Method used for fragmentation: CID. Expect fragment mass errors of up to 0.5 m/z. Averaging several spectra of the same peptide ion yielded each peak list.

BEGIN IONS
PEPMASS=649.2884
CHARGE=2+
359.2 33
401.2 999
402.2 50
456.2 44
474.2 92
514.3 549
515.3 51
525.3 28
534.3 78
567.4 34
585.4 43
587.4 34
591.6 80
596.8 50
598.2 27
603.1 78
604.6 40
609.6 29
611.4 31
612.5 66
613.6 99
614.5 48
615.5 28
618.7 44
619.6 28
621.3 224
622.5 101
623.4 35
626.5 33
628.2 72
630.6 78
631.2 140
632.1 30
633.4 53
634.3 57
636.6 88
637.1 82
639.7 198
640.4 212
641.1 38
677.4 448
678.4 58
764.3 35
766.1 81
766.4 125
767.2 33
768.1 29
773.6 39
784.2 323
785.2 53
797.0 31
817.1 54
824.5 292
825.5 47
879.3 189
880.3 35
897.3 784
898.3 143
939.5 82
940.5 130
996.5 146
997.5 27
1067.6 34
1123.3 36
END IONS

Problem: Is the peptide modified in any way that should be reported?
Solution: None to report.

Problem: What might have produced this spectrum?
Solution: DDAGDFYLPER (prob. 99%)

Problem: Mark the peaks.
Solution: b4 = 359.2, y3 = 401.2, y3+i = 402.2, b5-H2O = 456.2, b5 = 474.2, y4 = 514.3, y4+i = 515.3, y9(2+) = 534.3, b6 = 621.3, parent-H2O(2+) = 640.4, y5 = 677.4, y5+i = 678.4, b7 = 784.2, b7+i = 785.2, y6 = 824.5, y6+i = 825.5, b8-H2O = 879.3, b8-H2O+i = 880.3, b8 = 897.3, b8+i = 898.3, y7 = 939.5, y8 = 996.5, y8+i = 997.5, y9 = 1067.6

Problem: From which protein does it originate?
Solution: Uncharacterized protein C19A8.11c (SPAC19A8.11c, O13827), residues 180 to 190.